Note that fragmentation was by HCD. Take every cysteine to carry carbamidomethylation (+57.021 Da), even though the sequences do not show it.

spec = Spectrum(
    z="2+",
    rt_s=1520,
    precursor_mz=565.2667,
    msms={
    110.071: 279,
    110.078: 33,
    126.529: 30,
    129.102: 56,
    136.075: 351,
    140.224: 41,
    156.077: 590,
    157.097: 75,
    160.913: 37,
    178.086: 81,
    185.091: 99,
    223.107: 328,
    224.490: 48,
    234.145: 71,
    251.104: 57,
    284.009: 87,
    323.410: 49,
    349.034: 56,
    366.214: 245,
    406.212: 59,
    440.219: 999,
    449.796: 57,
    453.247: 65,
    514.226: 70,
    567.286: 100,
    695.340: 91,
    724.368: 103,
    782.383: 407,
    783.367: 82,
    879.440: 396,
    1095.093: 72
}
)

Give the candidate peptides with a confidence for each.
YSPSQNSPIH (prob. 0.99)

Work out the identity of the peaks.
110.071 immonium H; 136.075 immonium Y; 156.077 y1+; 157.097 internal SP-CO; 185.091 internal SP; 223.107 a2+; 251.104 b2+; 366.214 y3+; 440.219 y8++; 453.247 y4+; 514.226 internal PSQNS; 567.286 y5+; 695.340 y6+; 782.383 y7+; 879.440 y8+

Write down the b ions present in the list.
b2.